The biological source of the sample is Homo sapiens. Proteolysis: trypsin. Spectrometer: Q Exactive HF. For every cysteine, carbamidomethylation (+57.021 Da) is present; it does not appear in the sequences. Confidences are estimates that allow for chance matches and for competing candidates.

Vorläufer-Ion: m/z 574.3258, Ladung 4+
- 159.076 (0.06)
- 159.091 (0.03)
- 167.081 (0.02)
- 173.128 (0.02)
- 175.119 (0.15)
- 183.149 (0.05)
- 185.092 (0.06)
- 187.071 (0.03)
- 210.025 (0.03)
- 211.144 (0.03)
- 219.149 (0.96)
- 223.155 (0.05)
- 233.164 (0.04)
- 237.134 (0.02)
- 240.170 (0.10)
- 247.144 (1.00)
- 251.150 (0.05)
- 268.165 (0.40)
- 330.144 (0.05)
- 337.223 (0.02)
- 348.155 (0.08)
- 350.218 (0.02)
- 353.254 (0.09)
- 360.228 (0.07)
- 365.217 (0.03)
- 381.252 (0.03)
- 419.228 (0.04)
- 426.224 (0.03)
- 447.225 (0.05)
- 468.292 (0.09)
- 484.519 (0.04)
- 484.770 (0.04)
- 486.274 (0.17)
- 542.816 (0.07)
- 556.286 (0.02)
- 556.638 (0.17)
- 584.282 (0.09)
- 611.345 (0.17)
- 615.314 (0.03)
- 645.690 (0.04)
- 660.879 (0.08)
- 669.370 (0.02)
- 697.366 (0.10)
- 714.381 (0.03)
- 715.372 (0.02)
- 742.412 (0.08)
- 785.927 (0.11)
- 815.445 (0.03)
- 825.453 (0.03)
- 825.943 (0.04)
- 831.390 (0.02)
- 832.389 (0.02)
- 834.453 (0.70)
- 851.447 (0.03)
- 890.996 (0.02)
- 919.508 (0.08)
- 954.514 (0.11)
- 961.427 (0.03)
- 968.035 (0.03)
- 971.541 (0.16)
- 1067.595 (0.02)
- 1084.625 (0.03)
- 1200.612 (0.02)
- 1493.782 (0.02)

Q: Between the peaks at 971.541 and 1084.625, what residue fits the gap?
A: Observed 113.084, residue mass 113.084, matched to leucine or isoleucine (L/I).

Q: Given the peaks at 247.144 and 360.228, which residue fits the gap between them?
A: The two peaks differ by 113.084; this matches leucine or isoleucine (L/I), residue mass 113.084.

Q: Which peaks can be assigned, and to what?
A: 175.119 = y1, 468.292 = y4, 971.541 = y8, 486.274 = y8 2+, 1084.625 = y9, 542.816 = y9 2+, 611.345 = y10 2+, 660.879 = y11 2+, 742.412 = y12 2+, 785.927 = y13 2+, 834.453 = y14 2+, 556.638 = y14 3+, 890.996 = y15 2+, 919.508 = y16 2+, 968.035 = y17 2+, 645.690 = y17 3+, 484.519 = y17 4+, 247.144 = b2, 360.228 = b3, 954.514 = y8-NH3, 1067.595 = y9-NH3, 825.453 = y14-H2O 2+, 825.943 = y14-NH3 2+, 219.149 = a2, 167.081 = int PS-H2O, 183.149 = int LP-CO, 185.092 = int PS, 211.144 = int LP, 223.155 = int HI-CO, 237.134 = int VH, 251.150 = int HI, 268.165 = int LPG, 330.144 = int PSY-H2O, 348.155 = int PSY, 350.218 = int VHI, 365.217 = int PGLP, 381.252 = int LPGL, 447.225 = int PSYV, 584.282 = int PSYVH, 615.314 = int PGLPSY, 697.366 = int PSYVHI, 484.770 = y17 4+ isotope

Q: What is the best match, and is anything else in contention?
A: VFLPGLPSYVHIPSYRPPVR
Conf.: high, 99%